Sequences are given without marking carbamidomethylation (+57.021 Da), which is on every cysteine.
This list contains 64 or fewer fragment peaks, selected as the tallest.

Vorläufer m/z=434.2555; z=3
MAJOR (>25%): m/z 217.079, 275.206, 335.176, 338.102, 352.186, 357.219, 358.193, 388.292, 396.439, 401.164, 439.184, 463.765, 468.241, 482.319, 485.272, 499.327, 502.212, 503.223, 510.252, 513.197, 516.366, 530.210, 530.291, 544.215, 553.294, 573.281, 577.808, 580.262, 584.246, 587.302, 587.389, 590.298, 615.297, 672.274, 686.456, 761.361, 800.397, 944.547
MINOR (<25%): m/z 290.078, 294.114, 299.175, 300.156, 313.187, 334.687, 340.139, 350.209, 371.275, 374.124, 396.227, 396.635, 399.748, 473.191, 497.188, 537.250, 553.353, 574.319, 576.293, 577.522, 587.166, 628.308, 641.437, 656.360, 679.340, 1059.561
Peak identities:
* 275.21 = y2
* 388.29 = y3
* 587.39 = y5
* 686.46 = y6
* 944.55 = y8
* 1059.56 = y9
* 530.29 = y9^2
* 357.22 = b3
* 615.30 = b5
* 499.33 = y4-17
* 463.77 = y8-18^2
* 468.24 = b4-18
* 587.30 = a5
* 300.16 = int. EVA
* 313.19 = int. AQL
* 473.19 = int. DEEV
* 502.21 = int. KDEE
Top candidate: LKDEEVAQLKK 99%
Chemical formula: C57H101N15O19
Calculated mass: 1299.7398 Da
Matched intensity: 33%
Observed mass: 1299.745 Da

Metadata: The sample was sourced from Ovis aries. The protein sample was treated with trypsin for digestion. Acquisition instrument: timsTOF Pro.